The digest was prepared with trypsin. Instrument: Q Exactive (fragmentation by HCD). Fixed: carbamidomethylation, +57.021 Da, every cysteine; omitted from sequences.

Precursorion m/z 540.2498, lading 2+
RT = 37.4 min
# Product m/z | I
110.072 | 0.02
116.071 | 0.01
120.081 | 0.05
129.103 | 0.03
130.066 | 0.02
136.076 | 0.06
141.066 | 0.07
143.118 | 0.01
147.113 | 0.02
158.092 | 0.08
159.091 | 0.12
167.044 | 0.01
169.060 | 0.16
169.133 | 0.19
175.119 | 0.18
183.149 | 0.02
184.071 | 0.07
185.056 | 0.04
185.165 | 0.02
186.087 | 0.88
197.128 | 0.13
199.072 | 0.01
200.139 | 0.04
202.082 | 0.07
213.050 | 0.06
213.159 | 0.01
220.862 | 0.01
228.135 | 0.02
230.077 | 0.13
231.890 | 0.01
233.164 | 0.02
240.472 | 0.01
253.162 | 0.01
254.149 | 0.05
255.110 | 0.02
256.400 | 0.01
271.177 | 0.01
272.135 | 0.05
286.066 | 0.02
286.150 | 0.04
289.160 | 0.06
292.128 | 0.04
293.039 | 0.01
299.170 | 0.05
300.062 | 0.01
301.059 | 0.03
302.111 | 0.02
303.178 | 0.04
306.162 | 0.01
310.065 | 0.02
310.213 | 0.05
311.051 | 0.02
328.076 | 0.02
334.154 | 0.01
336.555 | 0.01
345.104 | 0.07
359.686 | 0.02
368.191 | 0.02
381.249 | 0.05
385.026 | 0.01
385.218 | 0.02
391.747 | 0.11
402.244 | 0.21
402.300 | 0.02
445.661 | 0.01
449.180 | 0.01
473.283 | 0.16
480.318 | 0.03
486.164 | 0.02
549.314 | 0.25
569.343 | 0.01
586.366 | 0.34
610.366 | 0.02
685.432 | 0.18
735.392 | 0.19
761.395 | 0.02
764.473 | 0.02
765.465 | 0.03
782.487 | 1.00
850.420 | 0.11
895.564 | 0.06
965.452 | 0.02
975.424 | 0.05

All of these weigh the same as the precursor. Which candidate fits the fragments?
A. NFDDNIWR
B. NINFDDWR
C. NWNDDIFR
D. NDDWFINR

Option D. The b and y ion matches total 2 for A, 3 for B, 2 for C and 9 for D.

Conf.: 0.99
Fragment assignments: {"175.119": "y1 +R", "289.160": "y2 +N", "402.244": "y3 +I", "549.314": "y4 +F", "735.392": "y5 +W", "850.420": "y6 +D", "965.452": "y7 +D", "230.077": "b2 +ND", "345.104": "b3 +D", "158.092": "y1-NH3", "272.135": "y2-NH3", "385.218": "y3-NH3", "359.686": "y5-NH3^2", "213.050": "b2-NH3", "328.076": "b3-NH3", "202.082": "a2", "449.180": "DWF internal", "120.081": "immonium F", "159.091": "immonium W"}